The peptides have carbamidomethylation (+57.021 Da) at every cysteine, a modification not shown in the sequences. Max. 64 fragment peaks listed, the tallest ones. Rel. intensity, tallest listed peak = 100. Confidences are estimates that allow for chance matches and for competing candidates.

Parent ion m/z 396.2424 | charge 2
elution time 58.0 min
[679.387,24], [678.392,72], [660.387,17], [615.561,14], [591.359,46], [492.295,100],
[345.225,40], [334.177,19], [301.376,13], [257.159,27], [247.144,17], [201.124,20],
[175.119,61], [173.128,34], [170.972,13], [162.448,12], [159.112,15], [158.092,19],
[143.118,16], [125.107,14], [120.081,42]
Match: LSVFAVR (high)
Calculated mass: 790.4701 Da; Explained intensity: 81%; Cleavages seen: 5 of 6; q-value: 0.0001; Order not fixed by the main ion series: A5-V6
Peak labels:
mz,ion
175.119,y1 +R
345.225,y3 +AV
492.295,y4 +F
591.359,y5 +V
678.392,y6 +S
201.124,b2 +LS
158.092,y1-NH3
257.159,y2-NH3
660.387,y6-H2O
173.128,a2
247.144,internal VF
334.177,internal SVF
120.081,imm F

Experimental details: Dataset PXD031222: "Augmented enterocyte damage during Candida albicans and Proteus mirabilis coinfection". Species in the dataset: Candida albicans and Proteus mirabilis HI4320. The sample: strain: HI4320; medium: KBM cell culture medium; treatment: none (unconditioned medium); time: 5 h. Enzyme used for proteolysis: trypsin. The spectra were recorded on Q Exactive HF.